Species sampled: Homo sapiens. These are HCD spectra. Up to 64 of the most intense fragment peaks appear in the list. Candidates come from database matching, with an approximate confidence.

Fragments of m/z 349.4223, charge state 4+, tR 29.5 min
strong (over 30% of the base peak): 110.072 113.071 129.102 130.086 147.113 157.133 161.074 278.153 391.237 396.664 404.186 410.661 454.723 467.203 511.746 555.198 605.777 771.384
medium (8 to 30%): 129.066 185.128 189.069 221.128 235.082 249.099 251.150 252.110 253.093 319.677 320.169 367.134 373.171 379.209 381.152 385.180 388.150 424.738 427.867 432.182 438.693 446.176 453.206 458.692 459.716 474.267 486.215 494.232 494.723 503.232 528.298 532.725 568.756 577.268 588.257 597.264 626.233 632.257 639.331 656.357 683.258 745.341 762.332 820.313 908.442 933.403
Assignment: LAGMNHDQHLMK (high)
Modifications: none
Monoisotopic mass: 1393.6595 Da
Mass error: +0.4 ppm
Share of listed intensity explained: 63%
Bonds covered: 11 of 11
Protein: M-phase inducer phosphatase 3 (CDC25C, P30307)
Protein's organism: Homo sapiens
Precursor neutral mass: 1393.660 Da
Order not shown by the fragments: none
Matched peaks:
110.072 Imm-H
129.066 int AG
129.102 y(1)-H2O
130.086 y(1)-NH3
147.113 y(1)
157.133 a(2)
161.074 int GM-CO
185.128 b(2)
189.069 int GM
251.150 int HL
252.110 int NH
253.093 int HD
278.153 y(2)
320.169 y(5)-NH3 2+
367.134 int NHD
379.209 int QHL
381.152 int HDQ
385.180 y(9) 3+
391.237 y(3)
404.186 y(10) 3+
427.867 y(11) 3+
454.723 y(7) 2+
503.232 y(8)-NH3 2+
511.746 y(8) 2+
528.298 y(4)
568.756 y(9)-NH3 2+
577.268 y(9) 2+
597.264 y(10)-NH3 2+
605.777 y(10) 2+
639.331 y(5)-NH3
656.357 y(5)
771.384 y(6)
908.442 y(7)